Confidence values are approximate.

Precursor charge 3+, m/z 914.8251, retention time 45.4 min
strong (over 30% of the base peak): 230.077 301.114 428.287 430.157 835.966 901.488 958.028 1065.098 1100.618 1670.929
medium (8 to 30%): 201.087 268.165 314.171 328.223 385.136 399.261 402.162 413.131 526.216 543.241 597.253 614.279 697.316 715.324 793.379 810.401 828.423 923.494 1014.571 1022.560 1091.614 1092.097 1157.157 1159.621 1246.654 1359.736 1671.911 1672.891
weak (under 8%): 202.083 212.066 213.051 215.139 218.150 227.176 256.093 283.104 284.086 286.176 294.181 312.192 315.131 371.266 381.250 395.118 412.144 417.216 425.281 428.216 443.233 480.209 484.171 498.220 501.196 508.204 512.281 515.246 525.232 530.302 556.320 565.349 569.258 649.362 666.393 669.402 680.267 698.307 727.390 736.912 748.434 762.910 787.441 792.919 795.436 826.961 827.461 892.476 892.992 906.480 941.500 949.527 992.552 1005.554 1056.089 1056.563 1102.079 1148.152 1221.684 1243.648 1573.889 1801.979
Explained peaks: y2 at 218.150, y4 at 428.287, y5 at 565.349, y6 at 666.393, y7 at 795.436, y8 at 923.494, y9 at 1022.560, y10 at 1159.621, y11 at 1246.654, y12 at 1359.736, y13^2 at 736.912, y14 at 1573.889, y14^2 at 787.441, y15 at 1670.929, y15^2 at 835.966, y16 at 1801.979, y16^2 at 901.488, y17^2 at 958.028, y18^2 at 1014.571, y19^2 at 1065.098, y20^2 at 1100.618, y21^2 at 1157.157, y22^2 at 1221.684, b2 at 230.077, b3 at 301.114, b4 at 430.157, b5 at 543.241, b6 at 614.279, b7 at 715.324, b9 at 941.500, y6-17 at 649.362, y8-17 at 906.480, y15-18^2 at 826.961, y15-17^2 at 827.461, y16-18^2 at 892.476, y17-17^2 at 949.527, y19-18^2 at 1056.089, y20-18^2 at 1091.614, y20-17^2 at 1092.097, y21-18^2 at 1148.152, b2-18 at 212.066, b2-17 at 213.051, b3-18 at 283.104, b3-17 at 284.086, b4-18 at 412.144, b4-17 at 413.131, b5-18 at 525.232, b5-17 at 526.216, b6-17 at 597.253, b7-18 at 697.316, b7-17 at 698.307, b8-18 at 810.401, a2 at 202.083, a4 at 402.162, a5 at 515.246, internal AE at 201.087, internal TL at 215.139, internal LL at 227.176, internal IAT-18 at 268.165, internal IAT at 286.176, internal PTI-18 at 294.181, internal PTI at 312.192, internal AEI at 314.171, internal NAE at 315.131, internal TLL at 328.223, internal IATL at 399.261, internal NAEI at 428.216, internal LMPT at 443.233
Peptide: DNAEIATLLMPTILSHVQETHPLAK (99%)
Modified residues: none | Monoisotopic mass: 2741.4422 Da | Mass error: +4.1 ppm | Bond coverage: 21 of 24 | From protein: Glutamate--tRNA ligase (gltX, F0RHB1) | Position in protein: 350-374 | Protein's organism: Cellulophaga lytica | Measured neutral mass: 2741.453 Da

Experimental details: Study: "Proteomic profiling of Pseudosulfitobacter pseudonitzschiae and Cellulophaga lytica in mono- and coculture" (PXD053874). Species listed for the study: Cellulophaga lytica and Pseudosulfitobacter pseudonitzschiae. Recorded for this sample: material: cells from agar colonies; medium: RMAR agar (1.2% agar). The digest was prepared with trypsin. Instrument = Orbitrap Exploris 480; fragmentation = HCD.